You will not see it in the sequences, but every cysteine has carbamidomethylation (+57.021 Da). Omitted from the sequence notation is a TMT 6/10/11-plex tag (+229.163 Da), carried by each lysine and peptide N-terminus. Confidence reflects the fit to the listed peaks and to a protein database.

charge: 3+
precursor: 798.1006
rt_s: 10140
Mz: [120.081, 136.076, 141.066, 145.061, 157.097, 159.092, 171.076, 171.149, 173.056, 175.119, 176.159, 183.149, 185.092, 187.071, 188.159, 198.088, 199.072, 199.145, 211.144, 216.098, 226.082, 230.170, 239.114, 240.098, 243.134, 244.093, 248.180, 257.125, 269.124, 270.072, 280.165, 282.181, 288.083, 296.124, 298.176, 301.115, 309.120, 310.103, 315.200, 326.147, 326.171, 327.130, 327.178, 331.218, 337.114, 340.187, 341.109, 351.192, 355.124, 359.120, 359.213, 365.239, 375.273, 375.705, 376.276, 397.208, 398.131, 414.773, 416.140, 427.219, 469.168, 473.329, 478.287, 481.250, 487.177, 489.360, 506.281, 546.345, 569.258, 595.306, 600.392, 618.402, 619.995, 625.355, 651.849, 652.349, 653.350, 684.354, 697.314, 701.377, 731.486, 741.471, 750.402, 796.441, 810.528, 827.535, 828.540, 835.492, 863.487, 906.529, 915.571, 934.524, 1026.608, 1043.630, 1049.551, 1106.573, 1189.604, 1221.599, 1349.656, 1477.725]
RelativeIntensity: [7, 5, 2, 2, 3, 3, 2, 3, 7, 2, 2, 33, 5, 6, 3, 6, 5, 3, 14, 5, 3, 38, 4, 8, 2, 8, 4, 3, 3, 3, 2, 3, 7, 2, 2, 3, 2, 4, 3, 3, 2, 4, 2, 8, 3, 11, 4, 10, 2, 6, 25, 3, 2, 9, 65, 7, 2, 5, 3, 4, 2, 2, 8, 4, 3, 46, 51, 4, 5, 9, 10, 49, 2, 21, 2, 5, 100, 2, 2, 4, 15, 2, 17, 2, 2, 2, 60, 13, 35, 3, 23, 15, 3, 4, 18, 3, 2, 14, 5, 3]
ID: EFFPIADGDQQSPIEIK
Est. probability: 99%
Formula: C104[13C]8H172N22[15N]2O33; Mass error: +3.0 ppm; Organism: Homo sapiens; Observed mass: 2391.280 Da; Stretches of unproven order: none
Fragment ions: y1 at 376.276, y2 at 489.360, y3 at 618.402, y4 at 731.486, y5 at 828.540, y5++ at 414.773, y6 at 915.571, y7 at 1043.630, b1 at 359.213, b2 at 506.281, b3 at 653.350, b4 at 750.402, b5 at 863.487, b6 at 934.524, b7 at 1049.551, b8 at 1106.573, b9 at 1221.599, b10 at 1349.656, b11 at 1477.725, y3-H2O at 600.392, y5-H2O at 810.528, y7-NH3 at 1026.608, a1 at 331.218, a2 at 478.287, a3 at 625.355, a5 at 835.492, a6 at 906.529, DG-CO internal at 145.061, SP-CO internal at 157.097, DG internal at 173.056, PI-CO internal at 183.149, SP internal at 185.092, AD internal at 187.071, QS-H2O internal at 198.088, PI internal at 211.144, QS internal at 216.098, IE internal at 243.134, DQ internal at 244.093, QQ internal at 257.125, SPI-H2O internal at 280.165, PIA internal at 282.181, DGD internal at 288.083, SPI internal at 298.176, GDQ internal at 301.115, PIE internal at 340.187, ADGD internal at 359.120, PIAD internal at 397.208, DGDQ internal at 416.140, SPIE internal at 427.219, PIADGD internal at 569.258, imm F at 120.081, intact tag at 230.170

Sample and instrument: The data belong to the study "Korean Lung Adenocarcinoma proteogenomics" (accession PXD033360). The sample was prepared from Homo sapiens. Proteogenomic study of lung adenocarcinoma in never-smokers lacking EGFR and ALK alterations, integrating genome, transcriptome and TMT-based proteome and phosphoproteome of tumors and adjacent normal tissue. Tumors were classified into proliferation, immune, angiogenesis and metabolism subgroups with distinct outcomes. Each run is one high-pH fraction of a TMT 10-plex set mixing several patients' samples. Sample conditions: material: lung tissue; clinical group: never-smoker lung adenocarcinoma without EGFR or ALK alteration; extract: tryptic peptides, high-pH reversed-phase fraction, global proteome; fraction: 12. The digestion used trypsin. Fragmentation: HCD; instrument: Q Exactive.